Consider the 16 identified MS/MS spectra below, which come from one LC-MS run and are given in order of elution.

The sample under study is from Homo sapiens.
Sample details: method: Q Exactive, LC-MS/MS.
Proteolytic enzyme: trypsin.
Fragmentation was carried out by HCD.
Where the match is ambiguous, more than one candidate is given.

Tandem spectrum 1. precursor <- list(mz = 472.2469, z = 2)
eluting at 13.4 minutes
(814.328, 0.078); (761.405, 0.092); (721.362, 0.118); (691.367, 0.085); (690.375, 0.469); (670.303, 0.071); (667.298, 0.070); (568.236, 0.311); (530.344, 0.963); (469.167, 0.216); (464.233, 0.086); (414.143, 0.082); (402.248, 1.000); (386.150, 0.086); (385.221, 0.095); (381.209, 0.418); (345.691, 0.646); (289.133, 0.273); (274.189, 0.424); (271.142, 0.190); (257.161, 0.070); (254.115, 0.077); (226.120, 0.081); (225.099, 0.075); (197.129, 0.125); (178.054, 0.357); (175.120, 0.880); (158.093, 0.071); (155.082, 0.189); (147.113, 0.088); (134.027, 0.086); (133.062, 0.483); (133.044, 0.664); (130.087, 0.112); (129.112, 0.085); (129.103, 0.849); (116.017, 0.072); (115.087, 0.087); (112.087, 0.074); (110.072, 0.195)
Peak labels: 402.248 = y3+, 530.344 = y4+, 175.120 = y1+, 133.044 = immonium C(cam), 345.691 = y5++, 690.375 = y5+, 274.189 = y2+, 381.209 = y6++, 289.133 = C(cam)K internal, 155.082 = a2+, 385.221 = y3-NH3+, 761.405 = y6+, 386.150 = a4+, 129.112 = immonium R, 414.143 = b4+, 226.120 = a3+, 254.115 = b3+, 112.087 = immonium R-NH3, 670.303 = b6+, 158.093 = y1-NH3+, 257.161 = y2-NH3+
Plausible peptides:
  (pyro)-QAAC(cam)KQVR (0.99)
Matched intensity: 65%
Bond coverage: 6 of 7
Taxon: Homo sapiens
Residues the ladder does not order: Q1-A2

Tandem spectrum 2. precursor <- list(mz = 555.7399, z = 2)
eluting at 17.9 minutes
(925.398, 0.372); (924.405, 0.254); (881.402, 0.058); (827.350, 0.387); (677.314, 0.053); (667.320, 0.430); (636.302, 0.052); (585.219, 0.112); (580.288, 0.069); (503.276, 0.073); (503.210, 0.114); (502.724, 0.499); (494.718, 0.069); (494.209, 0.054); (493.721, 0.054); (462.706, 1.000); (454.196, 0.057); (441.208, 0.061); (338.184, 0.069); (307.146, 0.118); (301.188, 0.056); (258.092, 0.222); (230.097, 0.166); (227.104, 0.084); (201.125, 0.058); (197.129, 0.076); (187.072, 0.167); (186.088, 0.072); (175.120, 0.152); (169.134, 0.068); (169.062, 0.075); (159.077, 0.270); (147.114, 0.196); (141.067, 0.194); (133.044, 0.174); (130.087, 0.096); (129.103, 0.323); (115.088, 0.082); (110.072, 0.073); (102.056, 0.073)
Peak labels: 462.706 = y7++, 667.320 = y5+, 827.350 = y6+, 159.077 = a2+, 924.405 = y7+, 258.092 = PC(cam) internal, 133.044 = immonium C(cam), 187.072 = b2+, 230.097 = PC(cam)-CO internal, 175.120 = y1+, 227.104 = Q(deam)P internal, 169.062 = b2-H2O+, 580.288 = y4+, 338.184 = y2+, 454.196 = y7-NH3++
Plausible peptides:
  GQ(deam)PC(cam)SQNYR (0.99)
Matched intensity: 54%
Bond coverage: 6 of 8
Taxon: Homo sapiens
Residues the ladder does not order: G1-Q2, Q6-N7

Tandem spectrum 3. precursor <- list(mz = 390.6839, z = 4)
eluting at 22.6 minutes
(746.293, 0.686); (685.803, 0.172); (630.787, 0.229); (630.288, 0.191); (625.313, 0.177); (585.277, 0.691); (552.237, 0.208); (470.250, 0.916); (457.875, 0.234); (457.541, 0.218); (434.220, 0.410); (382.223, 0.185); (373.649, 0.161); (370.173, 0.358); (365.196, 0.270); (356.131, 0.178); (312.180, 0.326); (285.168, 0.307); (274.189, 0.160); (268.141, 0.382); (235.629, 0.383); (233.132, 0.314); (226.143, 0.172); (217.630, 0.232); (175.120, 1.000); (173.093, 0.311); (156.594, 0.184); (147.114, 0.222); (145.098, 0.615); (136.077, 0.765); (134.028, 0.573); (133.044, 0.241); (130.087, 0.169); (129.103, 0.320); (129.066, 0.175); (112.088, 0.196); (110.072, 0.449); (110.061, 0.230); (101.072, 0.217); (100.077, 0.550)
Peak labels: 175.120 = y1+, 470.250 = y4+, 136.077 = immonium Y, 585.277 = y5+, 145.098 = a2+, 110.072 = immonium H, 235.629 = y4++, 312.180 = y2+, 173.093 = b2+, 133.044 = immonium C(cam), 112.088 = immonium R-NH3, 156.594 = y2++, 685.803 = y11-NH3++
Plausible peptides:
  ATQ(deam)RPPYC(cam)DGTHR (0.90)
Matched intensity: 45%
Bond coverage: 5 of 12
Taxon: Homo sapiens
Residues the ladder does not order: A1-T2, Q3-C8, G10-T11

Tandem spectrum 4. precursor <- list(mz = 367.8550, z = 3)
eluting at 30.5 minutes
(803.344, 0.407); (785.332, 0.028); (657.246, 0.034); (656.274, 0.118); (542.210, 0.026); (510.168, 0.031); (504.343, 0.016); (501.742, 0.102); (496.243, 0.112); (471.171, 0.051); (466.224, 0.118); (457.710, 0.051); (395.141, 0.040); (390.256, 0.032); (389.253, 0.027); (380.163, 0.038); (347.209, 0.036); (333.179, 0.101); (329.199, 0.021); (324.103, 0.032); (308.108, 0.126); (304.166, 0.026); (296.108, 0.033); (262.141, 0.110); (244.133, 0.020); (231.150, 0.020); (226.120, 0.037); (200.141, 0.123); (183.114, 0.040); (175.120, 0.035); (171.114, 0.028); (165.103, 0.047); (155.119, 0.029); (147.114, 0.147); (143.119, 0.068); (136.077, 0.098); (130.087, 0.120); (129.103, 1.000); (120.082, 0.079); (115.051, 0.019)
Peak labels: 129.103 = y1-H2O+, 803.344 = y6+, 147.114 = y1+, 308.108 = FC(cam) internal, 200.141 = AK internal, 130.087 = y1-NH3+, 466.224 = y7++, 656.274 = y5+, 496.243 = y4+, 262.141 = y2+, 501.742 = y8++, 333.179 = y3+, 136.077 = immonium Y, 120.082 = immonium F, 143.119 = a2+, 457.710 = y7-NH3++, 471.171 = FC(cam)Y internal, 395.141 = C(cam)YA internal, 347.209 = AKF internal, 296.108 = C(cam)Y-CO internal, 324.103 = C(cam)Y internal, 510.168 = C(cam)YAD internal, 785.332 = y6-H2O+, 171.114 = b2+, 542.210 = FC(cam)YA internal, 244.133 = y2-H2O+
Plausible peptides:
  VAKFC(cam)YADK (0.99)
Matched intensity: 88%
Bond coverage: 8 of 8
Taxon: Homo sapiens
Residues the ladder does not order: none

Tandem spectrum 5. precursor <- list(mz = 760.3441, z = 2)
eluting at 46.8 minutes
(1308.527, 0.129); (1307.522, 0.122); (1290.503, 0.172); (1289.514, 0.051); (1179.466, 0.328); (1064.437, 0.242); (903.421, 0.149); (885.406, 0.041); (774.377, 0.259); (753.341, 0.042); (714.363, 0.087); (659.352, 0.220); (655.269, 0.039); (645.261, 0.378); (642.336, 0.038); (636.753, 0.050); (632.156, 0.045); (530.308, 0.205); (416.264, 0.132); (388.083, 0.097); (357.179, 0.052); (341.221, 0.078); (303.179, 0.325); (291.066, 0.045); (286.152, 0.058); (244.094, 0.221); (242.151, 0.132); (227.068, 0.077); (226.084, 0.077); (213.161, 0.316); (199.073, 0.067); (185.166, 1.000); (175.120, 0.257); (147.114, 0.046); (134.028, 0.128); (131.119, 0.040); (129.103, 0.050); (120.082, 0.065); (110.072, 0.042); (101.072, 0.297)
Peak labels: 185.166 = a2+, 645.261 = y10-H2O++, 303.179 = y2+, 213.161 = b2+, 101.072 = immonium Q, 774.377 = y6+, 175.120 = y1+, 244.094 = EN internal, 659.352 = y5+, 530.308 = y4+, 1290.503 = y10-NH3+, 903.421 = y7+, 242.151 = IQ internal, 416.264 = y3+, 1308.527 = y10+ iso1, 1307.522 = y10+, 226.084 = EN-H2O internal, 286.152 = y2-NH3+, 357.179 = ENI internal, 1289.514 = y10-H2O+, 885.406 = y7-H2O+
Plausible peptides:
  VIQ(deam)DC(cam)EDENIQR (0.90)
  VIQDC(cam)EDEN(deam)IQR (0.10)
Same sequence; the site is what is uncertain.
Matched intensity: 74%
Bond coverage: 8 of 11
Taxon: Homo sapiens
Residues the ladder does not order: V1-I2, Q3-C5

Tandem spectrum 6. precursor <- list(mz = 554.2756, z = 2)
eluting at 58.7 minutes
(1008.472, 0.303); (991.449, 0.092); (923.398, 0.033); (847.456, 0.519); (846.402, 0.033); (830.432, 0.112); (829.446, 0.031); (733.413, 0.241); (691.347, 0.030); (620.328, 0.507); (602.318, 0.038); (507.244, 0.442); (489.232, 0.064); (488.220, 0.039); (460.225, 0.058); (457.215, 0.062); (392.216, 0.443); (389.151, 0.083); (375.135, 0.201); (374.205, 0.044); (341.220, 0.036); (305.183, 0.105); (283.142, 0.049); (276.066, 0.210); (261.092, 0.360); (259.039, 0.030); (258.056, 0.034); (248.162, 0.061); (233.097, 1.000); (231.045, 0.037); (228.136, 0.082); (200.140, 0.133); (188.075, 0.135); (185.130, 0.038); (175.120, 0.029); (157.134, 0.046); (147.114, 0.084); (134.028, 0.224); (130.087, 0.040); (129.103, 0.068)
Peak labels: 620.328 = y6+, 392.216 = y4+, 507.244 = y5+, 1008.472 = y9+, 733.413 = y7+, 276.066 = C(cam)N(deam) internal, 375.135 = b3+, 830.432 = y8-H2O+, 305.183 = y3+, 991.449 = y9-NH3+, 147.114 = y1+, 389.151 = C(cam)N(deam)L internal, 129.103 = y1-H2O+, 489.232 = y5-H2O+, 248.162 = y2+, 460.225 = a4+, 374.205 = y4-H2O+, 130.087 = y1-NH3+, 488.220 = b4+, 602.318 = y6-H2O+
Plausible peptides:
  VC(cam)N(deam)LIDSGTK (0.99)
Matched intensity: 52%
Bond coverage: 8 of 9
Taxon: Homo sapiens
Residues the ladder does not order: C2-N3

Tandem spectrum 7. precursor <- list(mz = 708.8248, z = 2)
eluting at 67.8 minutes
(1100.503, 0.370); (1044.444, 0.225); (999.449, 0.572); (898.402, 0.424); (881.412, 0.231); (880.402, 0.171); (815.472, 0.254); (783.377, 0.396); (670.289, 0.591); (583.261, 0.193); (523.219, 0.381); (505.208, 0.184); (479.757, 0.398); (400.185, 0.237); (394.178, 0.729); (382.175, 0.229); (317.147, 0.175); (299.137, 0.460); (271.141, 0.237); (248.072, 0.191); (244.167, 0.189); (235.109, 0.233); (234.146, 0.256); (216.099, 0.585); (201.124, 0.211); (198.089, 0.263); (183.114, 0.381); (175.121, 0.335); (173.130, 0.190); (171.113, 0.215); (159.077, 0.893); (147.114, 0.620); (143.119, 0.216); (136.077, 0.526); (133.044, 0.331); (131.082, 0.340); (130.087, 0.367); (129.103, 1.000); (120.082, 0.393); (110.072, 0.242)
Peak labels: 129.103 = y1-H2O+, 159.077 = b2+, 394.178 = y3+, 147.114 = y1+, 670.289 = y5+, 216.099 = b3+, 999.449 = y8+, 299.137 = b4-H2O+, 898.402 = y7+, 783.377 = y6+, 120.082 = immonium F, 523.219 = y4+, 1100.503 = y9+, 130.087 = y1-NH3+, 131.082 = a2+, 133.044 = immonium C(cam), 198.089 = b3-H2O+, 234.146 = y2+, 400.185 = b5-H2O+, 248.072 = C(cam)S internal, 505.208 = y4-H2O+, 317.147 = b4+
Plausible peptides:
  TGGTTTDLFQ(deam)C(cam)SK (0.99)
Matched intensity: 68%
Bond coverage: 11 of 12
Taxon: Homo sapiens
Residues the ladder does not order: T1-G2

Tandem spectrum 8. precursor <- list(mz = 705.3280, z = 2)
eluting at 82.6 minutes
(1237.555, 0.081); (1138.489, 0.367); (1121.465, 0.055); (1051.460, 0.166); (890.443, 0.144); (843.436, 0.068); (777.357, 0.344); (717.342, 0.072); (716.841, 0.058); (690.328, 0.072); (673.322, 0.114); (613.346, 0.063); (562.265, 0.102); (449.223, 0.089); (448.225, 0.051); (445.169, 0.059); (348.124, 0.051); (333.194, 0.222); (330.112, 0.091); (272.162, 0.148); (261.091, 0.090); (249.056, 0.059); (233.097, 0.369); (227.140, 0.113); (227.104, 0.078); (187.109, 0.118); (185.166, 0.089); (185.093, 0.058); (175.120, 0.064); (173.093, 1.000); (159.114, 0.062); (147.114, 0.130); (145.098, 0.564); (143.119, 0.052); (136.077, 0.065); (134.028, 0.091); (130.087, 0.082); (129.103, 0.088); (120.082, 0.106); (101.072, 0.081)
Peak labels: 173.093 = b2+, 145.098 = a2+, 1138.489 = y9+, 333.194 = y2+, 1051.460 = y8+, 272.162 = b3+, 147.114 = y1+, 187.109 = VS internal, 562.265 = y4+, 129.103 = y1-H2O+, 130.087 = y1-NH3+, 1237.555 = y10+, 159.114 = VS-CO internal, 1121.465 = y9-NH3+, 448.225 = y3+
Plausible peptides:
  TAVSC(cam)LSQ(deam)NDWK (0.90)
  TAVSC(cam)LSQN(deam)DWK (0.05)
Same sequence; the site is what is uncertain.
Matched intensity: 56%
Bond coverage: 7 of 11
Taxon: Homo sapiens
Residues the ladder does not order: T1-A2, C5-Q8

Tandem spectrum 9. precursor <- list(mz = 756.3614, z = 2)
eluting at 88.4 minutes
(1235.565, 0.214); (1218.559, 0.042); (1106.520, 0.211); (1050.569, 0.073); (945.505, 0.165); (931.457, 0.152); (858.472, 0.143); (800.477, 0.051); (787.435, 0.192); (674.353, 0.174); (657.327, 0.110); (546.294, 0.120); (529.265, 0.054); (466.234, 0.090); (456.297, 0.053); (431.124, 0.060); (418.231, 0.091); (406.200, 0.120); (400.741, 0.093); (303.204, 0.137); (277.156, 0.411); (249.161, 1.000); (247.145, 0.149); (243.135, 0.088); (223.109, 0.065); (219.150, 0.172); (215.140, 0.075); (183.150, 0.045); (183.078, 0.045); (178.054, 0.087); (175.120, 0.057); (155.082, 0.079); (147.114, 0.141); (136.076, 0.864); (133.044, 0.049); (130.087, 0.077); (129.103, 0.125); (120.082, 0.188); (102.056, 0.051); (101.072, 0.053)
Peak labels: 249.161 = a2+, 136.076 = immonium Y, 277.156 = b2+, 787.435 = y7+, 674.353 = y6+, 945.505 = y9+, 858.472 = y8+, 147.114 = y1+, 303.204 = y3+, 129.103 = y1-H2O+, 406.200 = b3+, 546.294 = y5+, 657.327 = y6-NH3+, 418.231 = y4+, 243.135 = LE internal, 130.087 = y1-NH3+, 215.140 = LE-CO internal, 529.265 = y5-NH3+, 101.072 = immonium Q, 102.056 = immonium E, 133.044 = immonium C(cam)
Plausible peptides:
  YLEC(cam)SALQQDGVK at M+1 (0.85)
Matched intensity: 69%
Bond coverage: 10 of 12
Taxon: Homo sapiens
Residues the ladder does not order: Y1-L2, G11-V12

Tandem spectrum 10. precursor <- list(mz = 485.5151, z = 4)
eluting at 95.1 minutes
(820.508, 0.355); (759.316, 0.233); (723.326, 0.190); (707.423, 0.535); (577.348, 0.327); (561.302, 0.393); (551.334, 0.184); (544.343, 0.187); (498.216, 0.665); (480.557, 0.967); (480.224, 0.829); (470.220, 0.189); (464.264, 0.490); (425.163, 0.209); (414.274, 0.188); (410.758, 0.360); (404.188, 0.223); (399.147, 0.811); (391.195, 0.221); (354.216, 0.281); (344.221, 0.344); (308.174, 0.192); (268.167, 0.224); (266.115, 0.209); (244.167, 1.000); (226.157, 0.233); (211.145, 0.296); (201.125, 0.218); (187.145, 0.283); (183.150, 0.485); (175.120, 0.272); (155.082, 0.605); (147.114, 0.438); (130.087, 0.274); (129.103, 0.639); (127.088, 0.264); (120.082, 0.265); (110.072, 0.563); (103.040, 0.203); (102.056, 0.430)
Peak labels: 244.167 = y2+, 399.147 = b3+, 498.216 = b4+, 129.103 = y1-H2O+, 155.082 = PG internal, 110.072 = immonium H, 707.423 = y7+, 183.150 = PL-CO internal, 147.114 = y1+, 102.056 = immonium E, 410.758 = y8++, 820.508 = y8+, 344.221 = y10+++, 211.145 = PL internal, 354.216 = y7++, 130.087 = y1-NH3+, 127.088 = PG-CO internal, 226.157 = y2-H2O+, 268.167 = GPL internal, 308.174 = HGI internal, 723.326 = b7+, 470.220 = a4+, 414.274 = y4+, 544.343 = y11++, 551.334 = y5+
Plausible peptides:
  TC(cam)HVPGAEGPLLGVHGIPK (0.99)
Matched intensity: 65%
Bond coverage: 11 of 18
Taxon: Homo sapiens
Residues the ladder does not order: T1-H3, P5-A7, P10-L11, G13-V14, G16-I17

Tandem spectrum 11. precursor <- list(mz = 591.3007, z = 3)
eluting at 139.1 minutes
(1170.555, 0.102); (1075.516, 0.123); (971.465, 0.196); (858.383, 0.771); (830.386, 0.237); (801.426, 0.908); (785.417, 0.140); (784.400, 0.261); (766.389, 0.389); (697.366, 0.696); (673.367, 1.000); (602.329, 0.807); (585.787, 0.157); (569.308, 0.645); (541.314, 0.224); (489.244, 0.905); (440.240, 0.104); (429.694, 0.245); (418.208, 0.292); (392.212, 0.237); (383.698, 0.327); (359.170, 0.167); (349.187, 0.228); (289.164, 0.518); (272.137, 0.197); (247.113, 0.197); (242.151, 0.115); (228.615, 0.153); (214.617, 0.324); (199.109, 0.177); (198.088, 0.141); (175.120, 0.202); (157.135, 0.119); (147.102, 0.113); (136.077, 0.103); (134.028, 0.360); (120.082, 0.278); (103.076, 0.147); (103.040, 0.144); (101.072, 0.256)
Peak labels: 673.367 = y6+, 801.426 = y7+, 489.244 = y4+, 602.329 = y5+, 858.383 = b7+, 569.308 = b5+, 289.164 = y2+, 418.208 = y3+, 784.400 = y7-NH3+, 101.072 = immonium Q, 429.694 = b7++, 392.212 = y7-H2O++, 830.386 = a7+, 541.314 = a5+, 175.120 = y1+, 272.137 = b2+, 971.465 = b8+, 359.170 = b3+, 585.787 = b10++, 228.615 = b4++, 242.151 = IQ internal, 1170.555 = b10+
Plausible peptides:
  RDSPIQ(deam)C(cam)IQAIAENR (0.99)
Matched intensity: 68%
Bond coverage: 12 of 14
Taxon: Homo sapiens
Residues the ladder does not order: R1-D2, Q6-C7

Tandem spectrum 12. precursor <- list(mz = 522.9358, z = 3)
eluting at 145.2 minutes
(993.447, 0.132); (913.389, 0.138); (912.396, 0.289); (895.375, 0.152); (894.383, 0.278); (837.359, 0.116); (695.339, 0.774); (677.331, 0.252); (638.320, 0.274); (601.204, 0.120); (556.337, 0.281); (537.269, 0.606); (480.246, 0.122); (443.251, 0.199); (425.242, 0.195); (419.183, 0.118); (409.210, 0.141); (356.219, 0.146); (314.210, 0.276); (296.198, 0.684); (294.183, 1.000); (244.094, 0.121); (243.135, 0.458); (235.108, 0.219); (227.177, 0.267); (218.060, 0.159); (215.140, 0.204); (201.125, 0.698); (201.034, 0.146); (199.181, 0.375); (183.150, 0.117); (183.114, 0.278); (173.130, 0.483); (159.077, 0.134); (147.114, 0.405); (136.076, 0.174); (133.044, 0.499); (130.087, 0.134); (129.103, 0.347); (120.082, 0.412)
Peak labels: 294.183 = y2+, 695.339 = y7+, 201.125 = b2+, 296.198 = b3-H2O+, 537.269 = y5+, 133.044 = immonium C(cam), 173.130 = a2+, 243.135 = LE internal, 120.082 = immonium F, 147.114 = y1+, 199.181 = LL-CO internal, 129.103 = y1-H2O+, 912.396 = y9+, 556.337 = b5+, 183.114 = b2-H2O+, 894.383 = y9-H2O+, 314.210 = b3+, 638.320 = y6+, 227.177 = LL internal, 677.331 = y7-H2O+, 215.140 = LE-CO internal, 443.251 = SLLE internal, 218.060 = GC(cam) internal, 895.375 = y9-NH3+, 356.219 = LLE internal, 409.210 = y3+, 130.087 = y1-NH3+, 159.077 = GT internal, 993.447 = y10-H2O+, 480.246 = y4+, 244.094 = GAN(deam) internal, 419.183 = y8-H2O++, 837.359 = y8-H2O+
Plausible peptides:
  LSLLEVGC(cam)GTGAN(deam)FK (0.99)
Matched intensity: 91%
Bond coverage: 11 of 14
Taxon: Homo sapiens
Residues the ladder does not order: L1-S2, L4-E5, G7-C8

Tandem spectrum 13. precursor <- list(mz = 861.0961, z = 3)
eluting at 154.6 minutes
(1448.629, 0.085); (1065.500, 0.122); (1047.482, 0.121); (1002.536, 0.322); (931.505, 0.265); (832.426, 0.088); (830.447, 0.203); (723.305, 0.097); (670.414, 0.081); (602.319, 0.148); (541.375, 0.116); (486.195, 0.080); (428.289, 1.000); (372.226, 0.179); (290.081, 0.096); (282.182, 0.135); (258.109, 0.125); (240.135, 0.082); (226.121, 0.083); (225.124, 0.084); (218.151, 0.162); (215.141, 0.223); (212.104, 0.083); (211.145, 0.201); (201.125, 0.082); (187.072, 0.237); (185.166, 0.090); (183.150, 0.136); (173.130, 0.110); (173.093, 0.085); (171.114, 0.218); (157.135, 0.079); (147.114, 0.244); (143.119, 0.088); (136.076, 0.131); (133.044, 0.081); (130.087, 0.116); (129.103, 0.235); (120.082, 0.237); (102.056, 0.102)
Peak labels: 428.289 = y4+, 1002.536 = y9+, 931.505 = y8+, 147.114 = y1+, 187.072 = b2+, 129.103 = y1-H2O+, 171.114 = GL internal, 830.447 = y7+, 211.145 = LP internal, 218.151 = y2+, 183.150 = LP-CO internal, 282.182 = PLA internal, 258.109 = b3+, 1065.500 = b14+, 1047.482 = b14-H2O+, 130.087 = y1-NH3+, 541.375 = y5+, 102.056 = immonium E, 723.305 = b10-H2O+, 290.081 = C(cam)E internal, 143.119 = GL-CO internal, 173.093 = AT internal, 212.104 = GGP internal, 201.125 = y2-NH3+, 133.044 = immonium C(cam), 670.414 = y6+, 486.195 = b7+
Plausible peptides:
  GQ(deam)AGGGGPGTGPGLGEAGSLATC(cam)ELPLAK (0.90)
Matched intensity: 75%
Bond coverage: 12 of 28
Taxon: Homo sapiens
Residues the ladder does not order: G1-Q2, P8-L14, G15-L20, P26-L27

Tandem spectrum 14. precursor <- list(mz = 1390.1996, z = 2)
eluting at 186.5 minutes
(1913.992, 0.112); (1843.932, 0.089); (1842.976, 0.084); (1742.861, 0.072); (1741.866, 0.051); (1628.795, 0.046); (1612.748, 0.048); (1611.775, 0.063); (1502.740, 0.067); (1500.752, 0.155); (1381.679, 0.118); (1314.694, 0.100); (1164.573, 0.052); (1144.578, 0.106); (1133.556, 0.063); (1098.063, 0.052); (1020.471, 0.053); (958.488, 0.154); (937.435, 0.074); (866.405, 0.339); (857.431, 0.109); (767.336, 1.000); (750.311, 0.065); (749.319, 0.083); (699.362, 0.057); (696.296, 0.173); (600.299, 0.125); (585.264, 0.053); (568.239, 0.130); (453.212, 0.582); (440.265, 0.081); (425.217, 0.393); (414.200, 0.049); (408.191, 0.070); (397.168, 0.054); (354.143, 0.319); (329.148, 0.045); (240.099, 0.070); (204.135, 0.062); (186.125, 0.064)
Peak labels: 767.336 = b7+, 453.212 = b4+, 425.217 = a4+, 866.405 = b8+, 354.143 = b3+, 696.296 = b6+, 1500.752 = y15+, 958.488 = y9+, 568.239 = b5+, 600.299 = y5+, 1381.679 = precursor-NH3++, 1913.992 = y19+, 857.431 = y8+, 1144.578 = y11+, 1314.694 = y13+, 749.319 = b7-H2O+, 440.265 = y4+, 937.435 = b9+, 1742.861 = y17+ iso1, 240.099 = b2+, 750.311 = b7-NH3+, 186.125 = y2-H2O+, 1611.775 = y16-NH3+, 1133.556 = b11-H2O+, 204.135 = y2+, 699.362 = y6+, 397.168 = VC(cam)H internal, 1020.471 = b10-H2O+, 1098.063 = y22-NH3++, 1741.866 = y17+, 414.200 = VDQA internal, 1628.795 = y16+, 329.148 = NVD internal
Plausible peptides:
  (pyro)-QQNVDQAVATLQGEGLSVTGTVC(cam)HVGK (0.99)
Matched intensity: 92%
Bond coverage: 19 of 26
Residues the ladder does not order: Q1-Q2, G13-E14, G15-L16, S17-V18, G20-T21, H24-V25, G26-K27

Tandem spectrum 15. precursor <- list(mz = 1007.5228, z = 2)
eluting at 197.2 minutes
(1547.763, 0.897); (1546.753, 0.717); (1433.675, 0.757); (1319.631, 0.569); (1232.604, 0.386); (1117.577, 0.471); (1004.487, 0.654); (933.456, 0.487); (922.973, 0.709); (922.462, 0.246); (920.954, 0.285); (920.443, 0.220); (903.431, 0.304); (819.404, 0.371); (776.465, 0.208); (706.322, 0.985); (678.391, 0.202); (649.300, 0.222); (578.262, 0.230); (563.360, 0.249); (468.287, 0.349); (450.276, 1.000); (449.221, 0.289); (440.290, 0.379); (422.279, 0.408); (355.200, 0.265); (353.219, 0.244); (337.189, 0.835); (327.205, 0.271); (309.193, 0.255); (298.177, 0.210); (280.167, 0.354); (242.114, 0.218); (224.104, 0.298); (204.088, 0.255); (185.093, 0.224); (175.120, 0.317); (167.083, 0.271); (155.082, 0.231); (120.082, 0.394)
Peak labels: 450.276 = b5-H2O+, 1547.763 = y14+ iso1, 337.189 = b4-H2O+, 1433.675 = y13+, 1546.753 = y14+, 1004.487 = y9+, 1319.631 = y12+, 933.456 = y8+, 1117.577 = y10+, 1232.604 = y11+, 440.290 = a5+, 280.167 = PSI-H2O internal, 468.287 = b5+, 175.120 = y1+, 224.104 = GPS-H2O internal, 327.205 = a4+, 167.083 = PS-H2O internal, 355.200 = b4+, 563.360 = b6-H2O+, 922.462 = y17++, 155.082 = GP internal, 185.093 = PS internal, 242.114 = GPS internal, 298.177 = PSI internal, 678.391 = b7-NH3+
Plausible peptides:
  IGPSILNSDLAN(deam)LGAEC(cam)LR (0.99)
Matched intensity: 67%
Bond coverage: 10 of 18
Taxon: Homo sapiens
Residues the ladder does not order: I1-G2, P3-S4, N12-L18

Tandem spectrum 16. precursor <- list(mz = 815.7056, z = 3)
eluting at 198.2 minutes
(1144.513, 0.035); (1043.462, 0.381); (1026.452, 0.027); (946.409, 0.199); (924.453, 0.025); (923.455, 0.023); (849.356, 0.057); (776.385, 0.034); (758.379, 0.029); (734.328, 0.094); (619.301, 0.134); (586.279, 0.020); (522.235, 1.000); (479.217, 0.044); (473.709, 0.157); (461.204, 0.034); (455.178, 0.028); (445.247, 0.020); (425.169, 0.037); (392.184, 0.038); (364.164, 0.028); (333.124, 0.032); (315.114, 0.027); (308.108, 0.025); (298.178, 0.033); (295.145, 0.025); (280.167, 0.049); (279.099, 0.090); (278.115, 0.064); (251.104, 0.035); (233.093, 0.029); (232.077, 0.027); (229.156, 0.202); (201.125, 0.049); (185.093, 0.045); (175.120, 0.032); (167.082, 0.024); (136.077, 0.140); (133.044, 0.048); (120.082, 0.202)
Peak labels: 522.235 = y9++, 1043.462 = y9+, 120.082 = immonium F, 946.409 = y8+, 473.709 = y8++, 136.077 = immonium Y, 619.301 = y5+, 734.328 = y6+, 279.099 = b2+, 849.356 = y7+, 280.167 = LSP-H2O internal, 201.125 = LS internal, 133.044 = immonium C(cam), 185.093 = SP internal, 479.217 = b4+, 392.184 = b3+, 425.169 = PPDD internal, 1144.513 = y10+, 251.104 = a2+, 776.385 = b7+, 461.204 = b4-H2O+, 298.178 = LSP internal, 175.120 = y1+, 333.124 = C(cam)AT internal, 758.379 = b7-H2O+, 455.178 = FFC(cam) internal, 232.077 = C(cam)A internal, 315.114 = C(cam)AT-H2O internal, 295.145 = FF internal, 924.453 = b8+ iso1, 308.108 = FC(cam) internal, 167.082 = SP-H2O internal, 923.455 = b8+, 445.247 = PSIF internal
Plausible peptides:
  YN(deam)LSPSIFFC(cam)ATPPDDGNLC(cam)R (0.99)
Matched intensity: 90%
Bond coverage: 12 of 20
Taxon: Homo sapiens
Residues the ladder does not order: Y1-N2, P5-I7, F9-A11, G17-C20